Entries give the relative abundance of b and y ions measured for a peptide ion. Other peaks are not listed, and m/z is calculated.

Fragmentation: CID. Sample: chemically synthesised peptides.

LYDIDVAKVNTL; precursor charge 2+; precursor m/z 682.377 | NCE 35
233.150, 50 (y2)
277.155, 60 (b2)
347.193, 40 (y3)
392.182, 180 (b3)
430.248, 20 (y8 2+)
446.261, 40 (y4)
459.750, 30 (b8 2+)
486.790, 70 (y9 2+)
505.266, 100 (b4)
509.284, 20 (b9 2+)
544.303, 40 (y10 2+)
566.306, 80 (b10 2+)
574.356, 290 (y5)
616.830, 1000 (b11 2+)
620.293, 150 (b5)
625.835, 480 (y11 2+)
645.393, 380 (y6)
719.361, 200 (b6)
744.461, 110 (y7)
790.398, 210 (b7)
859.488, 380 (y8)
918.493, 100 (b8)
972.572, 90 (y9)
1017.562, 170 (b9)
1087.599, 210 (y10)
1131.604, 120 (b10)
1232.652, 30 (b11)
1250.663, 10 (y11)

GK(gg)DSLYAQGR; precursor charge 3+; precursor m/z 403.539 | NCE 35
180.603, 20 (y3 2+)
216.122, 200 (y4 2+)
232.140, 170 (y2)
297.653, 1000 (y5 2+)
300.167, 30 (b2)
308.158, 240 (b5 2+)
354.195, 30 (y6 2+)
360.199, 440 (y3)
389.690, 480 (b6 2+)
415.194, 20 (b3)
425.209, 260 (b7 2+)
431.236, 830 (y4)
455.225, 50 (y8 2+)
489.238, 110 (b8 2+)
502.226, 30 (b4)
594.299, 460 (y5)
615.310, 480 (b5)
778.373, 100 (b6)
849.410, 10 (b7)

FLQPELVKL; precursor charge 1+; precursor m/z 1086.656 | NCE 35
359.265, 20 (y3)
389.218, 50 (b3)
472.349, 50 (y4)
601.392, 90 (y5)
615.314, 60 (b5)
698.445, 840 (y6)
728.398, 330 (b6)
826.503, 70 (y7)
827.466, 1000 (b7)
955.561, 210 (b8)

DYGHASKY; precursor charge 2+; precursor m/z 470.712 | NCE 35
182.081, 630 (y1)
279.098, 100 (b2)
303.156, 110 (y5 2+)
310.176, 260 (y2)
316.127, 20 (b6 2+)
331.666, 310 (y6 2+)
336.119, 50 (b3)
380.175, 460 (b7 2+)
397.208, 160 (y3)
413.198, 1000 (y7 2+)
544.215, 140 (b5)
605.304, 220 (y5)
631.247, 160 (b6)
662.326, 350 (y6)
759.342, 230 (b7)
825.389, 110 (y7)

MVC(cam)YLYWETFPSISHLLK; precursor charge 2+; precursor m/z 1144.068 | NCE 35
373.281, 20 (y3)
391.147, 40 (b3)
510.340, 40 (y4)
554.210, 20 (b4)
597.372, 130 (y5)
636.353, 10 (y11 2+)
667.294, 80 (b5)
710.456, 30 (y6)
729.393, 50 (y12 2+)
797.488, 60 (y7)
810.925, 20 (y13 2+)
830.358, 170 (b6)
867.467, 30 (y14 2+)
894.541, 1000 (y8)
948.998, 30 (y15 2+)
957.931, 30 (b15 2+)
1014.473, 60 (b16 2+)
1016.437, 170 (b7)
1029.014, 70 (y16 2+)
1041.609, 380 (y9)
1071.015, 60 (b17 2+)
1078.548, 40 (y17 2+)
1145.479, 20 (b8)
1246.527, 130 (b9)
1271.699, 420 (y11)
1393.596, 90 (b10)
1457.779, 550 (y12)
1490.648, 10 (b11)
1620.842, 350 (y13)
1690.764, 20 (b13)
1733.926, 80 (y14)
1896.990, 30 (y15)
1914.855, 20 (b15)

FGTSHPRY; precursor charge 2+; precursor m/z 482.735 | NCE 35
182.081, 80 (y1)
205.097, 60 (b2)
286.651, 70 (y4 2+)
306.145, 50 (b3)
330.167, 110 (y5 2+)
338.182, 50 (y2)
380.690, 310 (y6 2+)
392.198, 310 (b7 2+)
393.177, 110 (b4)
409.201, 280 (y7 2+)
435.235, 1000 (y3)
530.236, 340 (b5)
572.294, 310 (y4)
627.289, 10 (b6)
659.326, 210 (y5)
760.374, 70 (y6)
783.390, 40 (b7)
817.395, 40 (y7)